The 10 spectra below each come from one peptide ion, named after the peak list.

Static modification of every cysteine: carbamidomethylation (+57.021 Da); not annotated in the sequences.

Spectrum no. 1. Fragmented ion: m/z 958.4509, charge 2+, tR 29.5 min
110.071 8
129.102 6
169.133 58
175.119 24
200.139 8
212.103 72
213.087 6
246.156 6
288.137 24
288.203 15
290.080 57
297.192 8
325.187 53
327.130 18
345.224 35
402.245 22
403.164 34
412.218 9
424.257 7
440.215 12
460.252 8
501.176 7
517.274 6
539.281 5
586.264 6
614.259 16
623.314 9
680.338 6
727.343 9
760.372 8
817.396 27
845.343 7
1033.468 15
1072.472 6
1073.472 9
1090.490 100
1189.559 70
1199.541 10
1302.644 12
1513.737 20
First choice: (+43.01)-IMDPNIVGSEHYDVARG
ID confidence: 99%
Next best: none close
Modifications: carbamylation on the N-terminus
Molecular formula: C81H126N24O28S
Mass error: -1.1 ppm
Bonds covered: 10 of 16
Taxon: Homo sapiens
Residues whose order the peaks leave open: I1-M2, P4-N5, S9-E10, V14-G17
Ions assigned:
imm(H)	110.071
a1	129.102
int(PN)	212.103
int(DP)	213.087
b2	288.137
int(PNI)	325.187
int(DPN)	327.130
y4	402.245
b3	403.164
int(PNIV)	424.257
int(DPNI)	440.215
y5	517.274
a5	586.264
b5	614.259
y6	680.338
b6	727.343
y7	817.396
y9	1033.468
y10-H2O	1072.472
y10-NH3	1073.472
y10	1090.490
y11	1189.559
y12	1302.644
y14	1513.737

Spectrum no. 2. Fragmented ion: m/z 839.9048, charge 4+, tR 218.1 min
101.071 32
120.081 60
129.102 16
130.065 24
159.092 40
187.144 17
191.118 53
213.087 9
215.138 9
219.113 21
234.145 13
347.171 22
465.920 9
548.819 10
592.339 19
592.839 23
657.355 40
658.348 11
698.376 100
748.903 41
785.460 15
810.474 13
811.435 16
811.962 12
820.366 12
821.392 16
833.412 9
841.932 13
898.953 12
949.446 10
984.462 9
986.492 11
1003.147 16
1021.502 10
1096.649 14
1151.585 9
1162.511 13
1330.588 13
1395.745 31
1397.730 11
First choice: (+42.01)-FQYVETHGEVCPANWTPDSPTIKPSPAASK
ID confidence: 90%
Next best: none close
Modifications: acetylation on the N-terminus
Molecular formula: C150H222N38O48S
Mass error: +2.4 ppm
Bonds covered: 9 of 29
Taxon: Homo sapiens
Residues whose order the peaks leave open: F1-A13, P17-D18, P20-I22, P24-A28, S29-K30
Ions assigned:
imm(Q)	101.071
imm(F)	120.081
y1-H2O	129.102
imm(W)	159.092
int(TI-CO)	187.144
int(PD)	213.087
int(TI)	215.138
y2	234.145
y14³⁺	465.920
y11²⁺	548.819
y12²⁺	592.339
y12²⁺ M+1	592.839
y7	657.355
y14²⁺	698.376
y15²⁺	748.903
y8	785.460
y16-NH3²⁺	833.412
y16²⁺	841.932
y17²⁺	898.953
y11	1096.649
y14	1395.745

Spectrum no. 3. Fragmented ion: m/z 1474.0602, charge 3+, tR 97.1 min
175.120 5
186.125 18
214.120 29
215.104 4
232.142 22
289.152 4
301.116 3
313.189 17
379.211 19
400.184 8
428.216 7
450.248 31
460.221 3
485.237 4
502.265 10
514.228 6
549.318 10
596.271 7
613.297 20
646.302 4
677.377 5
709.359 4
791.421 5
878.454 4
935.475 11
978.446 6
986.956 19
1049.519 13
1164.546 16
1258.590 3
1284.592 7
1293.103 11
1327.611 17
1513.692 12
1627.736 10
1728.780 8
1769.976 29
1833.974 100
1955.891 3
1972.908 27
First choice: (+42.01)-HRWRQIRNMVIFRNVVDGQPFTNWYDNGSNQVAFGR
ID confidence: 90%
Next best: none close
Modifications: acetylation on the N-terminus
Molecular formula: C197H291N63O53S
Mass error: -3.3 ppm
Bonds covered: 17 of 35
Taxon: Homo sapiens
Residues whose order the peaks leave open: H1-R13, N14-Q19, P20-F21
Ions assigned:
y1	175.120
int(NV-CO)	186.125
int(NV)	214.120
int(VD)	215.104
y2	232.142
int(DGQ)	301.116
int(NVV)	313.189
y3	379.211
int(VDGQ)	400.184
int(NVVD)	428.216
y4	450.248
int(PFTN)	460.221
y5	549.318
int(PFTNW)	646.302
y6	677.377
y7	791.421
y8	878.454
y9	935.475
y17-NH3²⁺	978.446
y17²⁺	986.956
y10	1049.519
y11	1164.546
y23-NH3²⁺	1284.592
y23²⁺	1293.103
y12	1327.611
y13	1513.692
y14	1627.736
y15	1728.780
y17-NH3	1955.891
y17	1972.908

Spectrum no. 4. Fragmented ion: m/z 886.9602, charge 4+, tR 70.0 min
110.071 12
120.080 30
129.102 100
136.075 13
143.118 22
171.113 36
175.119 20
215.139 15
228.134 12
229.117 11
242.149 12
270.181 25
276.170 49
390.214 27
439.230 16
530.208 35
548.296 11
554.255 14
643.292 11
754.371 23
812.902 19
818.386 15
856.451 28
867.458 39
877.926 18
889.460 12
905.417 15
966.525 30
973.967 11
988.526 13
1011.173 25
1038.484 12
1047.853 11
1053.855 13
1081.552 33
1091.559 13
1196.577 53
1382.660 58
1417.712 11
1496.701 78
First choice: (+42.01)-VSRSLEGTEAQVFKAKFKNWDDVLTVDYTR
ID confidence: 90%
Next best: none close
Modifications: acetylation on the N-terminus
Molecular formula: C159H246N42O50
Mass error: +3.4 ppm
Bonds covered: 12 of 29
Taxon: Homo sapiens
Residues whose order the peaks leave open: V1-S2, R3-F17, T25-V26, Y28-T29
Ions assigned:
imm(F)	120.080
imm(Y)	136.075
y1	175.119
int(LT)	215.139
int(QV)	228.134
b2	229.117
int(FK)	276.170
int(FKN)	390.214
y3	439.230
y4	554.255
y6	754.371
y13²⁺	812.902
y7	867.458
y14-NH3²⁺	877.926
y8	966.525
y9	1081.552
y10	1196.577
y11	1382.660
y12	1496.701

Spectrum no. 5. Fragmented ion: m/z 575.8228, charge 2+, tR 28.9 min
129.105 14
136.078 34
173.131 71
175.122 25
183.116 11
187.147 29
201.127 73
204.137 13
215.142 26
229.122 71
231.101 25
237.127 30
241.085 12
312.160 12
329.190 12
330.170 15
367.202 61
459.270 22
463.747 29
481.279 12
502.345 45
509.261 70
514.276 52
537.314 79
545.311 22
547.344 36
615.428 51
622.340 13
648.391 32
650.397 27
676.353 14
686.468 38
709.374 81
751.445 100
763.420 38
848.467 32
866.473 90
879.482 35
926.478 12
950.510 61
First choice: (+43.01)-KIDTLGIYGK
ID confidence: 90%
Next best: K(+43.01)IDTLGIYGK 5%
Same sequence; the site is what is uncertain.
Modifications: carbamylation on the N-terminus
Molecular formula: C52H87N13O16
Mass error: -7.2 ppm
Bonds covered: 6 of 9
Taxon: Homo sapiens
Residues whose order the peaks leave open: K1-I2, G6-I7, G9-K10
Ions assigned, taking the likeliest candidate:
y1-H2O	129.105
imm(Y)	136.078
y2	204.137
int(IDT-H2O)	312.160
int(IDT)	330.170
y3	367.202
y9-H2O²⁺	481.279
y5	537.314
y6	650.397
y7	751.445
y8-H2O	848.467
y8	866.473

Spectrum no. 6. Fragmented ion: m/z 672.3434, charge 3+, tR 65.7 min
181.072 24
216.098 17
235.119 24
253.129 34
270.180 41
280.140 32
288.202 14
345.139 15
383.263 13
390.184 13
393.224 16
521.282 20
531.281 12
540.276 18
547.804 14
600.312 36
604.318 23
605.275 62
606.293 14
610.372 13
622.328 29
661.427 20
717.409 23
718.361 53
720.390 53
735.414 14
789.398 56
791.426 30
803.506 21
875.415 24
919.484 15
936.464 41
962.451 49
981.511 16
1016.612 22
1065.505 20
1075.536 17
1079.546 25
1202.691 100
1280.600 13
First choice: (+43.01)-HVIQTLSQEFALSQHPH
ID confidence: 99%
Next best: none close
Modifications: carbamylation on the N-terminus
Molecular formula: C89H135N27O27
Mass error: +3.1 ppm
Bonds covered: 13 of 16
Taxon: Homo sapiens
Residues whose order the peaks leave open: S7-Q8, S13-Q14, P16-H17
Ions assigned:
b1	181.072
int(SQ)	216.098
y2-H2O	235.119
y2	253.129
b2	280.140
int(SQE)	345.139
y3	390.184
b3	393.224
b4	521.282
b9²⁺	540.276
b5-H2O	604.318
y5	605.275
b5	622.328
b6-H2O	717.409
y6	718.361
b6	735.414
y7	789.398
y8	936.464
y9	1065.505
b9	1079.546
y11	1280.600

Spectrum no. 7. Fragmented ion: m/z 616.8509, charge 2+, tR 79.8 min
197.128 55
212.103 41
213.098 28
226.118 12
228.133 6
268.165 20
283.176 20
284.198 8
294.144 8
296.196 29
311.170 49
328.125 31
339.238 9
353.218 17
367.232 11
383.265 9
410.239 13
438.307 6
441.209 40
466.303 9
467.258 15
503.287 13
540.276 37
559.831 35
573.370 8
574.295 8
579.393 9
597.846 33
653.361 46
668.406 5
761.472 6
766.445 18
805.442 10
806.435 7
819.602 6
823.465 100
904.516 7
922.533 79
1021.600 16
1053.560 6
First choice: (+43.01)-APVVGILVLDGH
ID confidence: 99%
Next best: none close
Modifications: carbamylation on the N-terminus
Molecular formula: C56H93N15O16
Mass error: -4.2 ppm
Bonds covered: 10 of 11
Taxon: Homo sapiens
Residues whose order the peaks leave open: G11-H12
Ions assigned:
int(PV)	197.128
b2	212.103
y2	213.098
a3	283.176
int(GIL)	284.198
int(PVV)	296.196
b3	311.170
y3	328.125
int(PVVG)	353.218
int(VGIL)	383.265
b4	410.239
y4	441.209
int(PVVGI)	466.303
b5	467.258
y5	540.276
y11²⁺	559.831
y6	653.361
y7	766.445
y8	823.465
y9-H2O	904.516
y9	922.533
y10	1021.600

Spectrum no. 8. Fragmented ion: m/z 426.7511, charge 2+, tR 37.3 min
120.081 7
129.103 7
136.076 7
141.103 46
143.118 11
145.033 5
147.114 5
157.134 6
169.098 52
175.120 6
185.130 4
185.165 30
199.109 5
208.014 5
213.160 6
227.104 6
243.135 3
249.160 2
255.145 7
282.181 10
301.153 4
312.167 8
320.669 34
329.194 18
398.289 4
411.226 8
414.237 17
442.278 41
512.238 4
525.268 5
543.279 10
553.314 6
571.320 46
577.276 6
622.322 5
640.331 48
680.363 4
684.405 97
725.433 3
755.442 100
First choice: PALELGPR
ID confidence: 99%
Next best: none close
Modifications: none
Molecular formula: C38H65N11O11
Mass error: +1.3 ppm
Bonds covered: 6 of 7
Taxon: Homo sapiens
Residues whose order the peaks leave open: G6-P7
Ions assigned:
a2	141.103
int(AL-CO)	157.134
b2	169.098
y1	175.120
int(AL)	185.130
int(LE)	243.135
y2-NH3	255.145
b3	282.181
y3-NH3	312.167
y3	329.194
b4	411.226
y4	442.278
y5-H2O	553.314
y5	571.320
y6	684.405
y7	755.442

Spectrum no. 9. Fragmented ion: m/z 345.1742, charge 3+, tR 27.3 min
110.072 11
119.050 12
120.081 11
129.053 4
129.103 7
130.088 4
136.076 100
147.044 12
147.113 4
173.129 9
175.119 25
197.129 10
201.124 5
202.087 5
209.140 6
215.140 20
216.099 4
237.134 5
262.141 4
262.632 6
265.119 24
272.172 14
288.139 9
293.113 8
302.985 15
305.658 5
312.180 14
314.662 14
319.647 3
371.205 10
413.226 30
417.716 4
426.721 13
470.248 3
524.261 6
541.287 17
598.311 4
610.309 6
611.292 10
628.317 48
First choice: YELSQTHR
ID confidence: 99%
Next best: none close
Modifications: none
Molecular formula: C44H68N14O15
Mass error: +1.8 ppm
Bonds covered: 6 of 7
Taxon: Homo sapiens
Residues whose order the peaks leave open: Y1-E2
Ions assigned:
imm(H)	110.072
imm(Y)	136.076
int(LS-CO)	173.129
y1	175.119
int(LS)	201.124
int(SQ)	216.099
y4-H2O²⁺	262.141
y4-NH3²⁺	262.632
a2	265.119
b2	293.113
y5-H2O²⁺	305.658
y2	312.180
y5²⁺	314.662
y6²⁺	371.205
y3	413.226
y7-H2O²⁺	426.721
y4-NH3	524.261
y4	541.287
y5-H2O	610.309
y5-NH3	611.292
y5	628.317

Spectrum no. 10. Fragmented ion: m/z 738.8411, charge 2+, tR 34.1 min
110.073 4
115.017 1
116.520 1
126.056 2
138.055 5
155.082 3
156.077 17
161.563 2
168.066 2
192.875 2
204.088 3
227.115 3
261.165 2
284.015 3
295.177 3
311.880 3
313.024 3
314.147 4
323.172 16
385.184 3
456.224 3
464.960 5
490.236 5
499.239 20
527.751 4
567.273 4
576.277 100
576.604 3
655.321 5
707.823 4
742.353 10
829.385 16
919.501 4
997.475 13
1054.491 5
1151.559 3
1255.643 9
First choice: (-17.03)-QDVPGPASSGAAAASAH
ID confidence: 99%
Next best: none close
Modifications: cyclisation to pyroglutamate on the N-terminus
Molecular formula: C61H93N19O24
Mass error: +2.4 ppm
Bonds covered: 11 of 16
Taxon: Homo sapiens
Residues whose order the peaks leave open: Q1-V3, P6-A7, G10-A12
Ions assigned:
imm(H)	110.073
int(PG)	155.082
y1	156.077
y2	227.115
y3	314.147
int(PGPA)	323.172
y4	385.184
y5	456.224
y12-H2O²⁺	490.236
y12²⁺	499.239
y13²⁺	527.751
y14-H2O²⁺	567.273
y14²⁺	576.277
y8	655.321
y9	742.353
y10	829.385
y12	997.475
y13	1054.491
y14	1151.559

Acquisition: The sample was prepared from Homo sapiens. Fragmentation: HCD.